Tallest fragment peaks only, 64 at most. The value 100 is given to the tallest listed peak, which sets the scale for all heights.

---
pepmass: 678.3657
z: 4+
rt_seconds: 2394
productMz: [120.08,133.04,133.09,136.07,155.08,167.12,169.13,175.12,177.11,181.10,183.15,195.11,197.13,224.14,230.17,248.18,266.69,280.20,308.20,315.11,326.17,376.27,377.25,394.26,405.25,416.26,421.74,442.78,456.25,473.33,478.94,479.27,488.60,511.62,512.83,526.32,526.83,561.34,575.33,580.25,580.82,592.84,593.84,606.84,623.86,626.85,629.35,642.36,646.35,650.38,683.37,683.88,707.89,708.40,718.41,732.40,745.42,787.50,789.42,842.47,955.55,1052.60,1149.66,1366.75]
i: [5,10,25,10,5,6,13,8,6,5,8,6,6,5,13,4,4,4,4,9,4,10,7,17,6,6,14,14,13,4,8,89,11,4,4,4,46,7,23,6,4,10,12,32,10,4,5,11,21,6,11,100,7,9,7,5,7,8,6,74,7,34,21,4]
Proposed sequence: (+229.16)-AK(+229.16)EPPAC(+57.02)AT(+79.97)PPPLPVTELQR
Probability correct: 0.99
Modified residues: a TMT 6/10/11-plex tag on the N-terminus, a TMT 6/10/11-plex tag on K2, carbamidomethylation on C7 and phosphorylation on T9
Elemental formula: C112[13C]8H199N28[15N]2O36PS
Theoretical neutral mass: 2709.4331 Da
Precursor mass error: +0.2 ppm
Share of listed intensity explained: 60%
Peaks accounted for:
133.04	immonium C(cam)
167.12	int(PP-CO)
169.13	int(PV-CO)
175.12	y1
195.11	int(PP)
197.13	int(PV)
230.17	whole tag
308.20	int(PPL)
394.26	b3++
405.25	int(PPPL)
416.26	y3
421.74	y7++
442.78	b4++
526.83	b6++
575.33	y10++
606.84	b7++
623.86	y11++
642.36	b8++
646.35	y5
683.88	b9-H3PO4++
732.40	b10-H3PO4++
745.42	y6
787.50	b3
842.47	y7
955.55	y8
1052.60	y9
1149.66	y10
1366.75	b9-H3PO4

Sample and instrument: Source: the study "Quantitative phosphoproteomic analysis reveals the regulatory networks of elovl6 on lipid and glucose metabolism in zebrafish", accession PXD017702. Derived from Danio rerio. The sample: material: liver; extract: IMAC phosphopeptide enrichment; tmt mix: wild type and elovl6 knockout livers. Protein cleavage by trypsin. The spectra come from Q Exactive Plus, and fragmentation was by HCD.